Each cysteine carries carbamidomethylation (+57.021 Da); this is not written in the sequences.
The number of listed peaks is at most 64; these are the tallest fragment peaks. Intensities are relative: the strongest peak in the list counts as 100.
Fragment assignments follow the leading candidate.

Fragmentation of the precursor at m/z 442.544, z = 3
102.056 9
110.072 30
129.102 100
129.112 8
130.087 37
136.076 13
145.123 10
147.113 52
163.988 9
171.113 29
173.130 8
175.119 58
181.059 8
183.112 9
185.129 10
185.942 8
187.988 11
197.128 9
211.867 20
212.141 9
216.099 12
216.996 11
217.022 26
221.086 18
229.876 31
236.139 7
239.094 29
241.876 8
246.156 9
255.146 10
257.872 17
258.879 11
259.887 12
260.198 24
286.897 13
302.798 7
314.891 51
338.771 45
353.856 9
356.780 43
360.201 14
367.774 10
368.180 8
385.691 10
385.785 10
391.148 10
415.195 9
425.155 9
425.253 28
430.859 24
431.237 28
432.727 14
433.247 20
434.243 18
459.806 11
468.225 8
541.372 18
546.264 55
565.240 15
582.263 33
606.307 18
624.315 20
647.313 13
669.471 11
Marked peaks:
  110.072 immonium H
  129.112 immonium R
  175.119 y1
  246.156 y2
  360.201 y3
  431.237 y4
  468.225 b5
  546.264 y5
  565.240 b6-NH3
  582.263 b6
  647.313 y6
Sequences that fit: {"GSSHVNPTDANAR": 0.99}
Source protein: Polymeric immunoglobulin receptor (Pigr, O70570) | Protein positions: 570-582 | Species: Mus musculus | Precursor neutral mass: 1324.610 Da

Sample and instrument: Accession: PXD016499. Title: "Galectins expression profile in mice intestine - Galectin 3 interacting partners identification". Sample: Mus musculus. The sample: strain: C57BL/6; material: jejunum enterocytes. Proteins were digested with trypsin. The fragments were produced by HCD.